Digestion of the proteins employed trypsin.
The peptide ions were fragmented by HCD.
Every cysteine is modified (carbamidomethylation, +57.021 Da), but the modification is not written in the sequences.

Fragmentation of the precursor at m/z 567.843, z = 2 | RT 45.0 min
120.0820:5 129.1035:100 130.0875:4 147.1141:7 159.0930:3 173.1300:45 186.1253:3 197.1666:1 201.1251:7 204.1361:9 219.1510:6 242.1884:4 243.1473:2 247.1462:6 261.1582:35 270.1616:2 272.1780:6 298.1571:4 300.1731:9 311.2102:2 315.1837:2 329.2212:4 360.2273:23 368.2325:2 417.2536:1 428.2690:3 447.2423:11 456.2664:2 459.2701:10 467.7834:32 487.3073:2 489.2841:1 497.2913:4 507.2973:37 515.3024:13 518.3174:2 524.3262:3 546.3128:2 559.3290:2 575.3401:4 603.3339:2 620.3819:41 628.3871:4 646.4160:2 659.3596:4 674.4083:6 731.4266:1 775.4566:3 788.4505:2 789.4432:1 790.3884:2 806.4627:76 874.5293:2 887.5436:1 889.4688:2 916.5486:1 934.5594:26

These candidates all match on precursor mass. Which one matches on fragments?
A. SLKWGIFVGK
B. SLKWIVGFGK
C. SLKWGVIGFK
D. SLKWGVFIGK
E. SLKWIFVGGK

Candidate E: SLKWIFVGGK.

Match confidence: almost certain
Peak assignments: 129.1035: y1-18, 806.4627: y7, 173.1300: a2, 620.3819: y6, 507.2973: y5, 261.1582: y3, 467.7834: y8^2+, 934.5594: y8, 360.2273: y4, 515.3024: b4, 447.2423: internal WIF, 459.2701: y8-17^2+, 300.1731: internal WI, 204.1361: y2, 201.1251: b2, 147.1141: y1, 272.1780: internal WI-28, 219.1510: internal FV-28, 247.1462: internal FV, 120.0820: imm(F), 329.2212: b3, 628.3871: b5, 242.1884: internal LK, 130.0875: y1-17, 497.2913: b4-18, 575.3401: internal KWIF, 159.0930: imm(W), 524.3262: y9^2+, 775.4566: b6, 428.2690: internal LKW, 186.1253: y2-18, 546.3128: internal WIFV, 487.3073: a4, 559.3290: prec-17^2+, 311.2102: b3-18, 874.5293: b7, 315.1837: internal KW, 243.1473: y3-18, 417.2536: internal IFVG, 789.4432: y7-17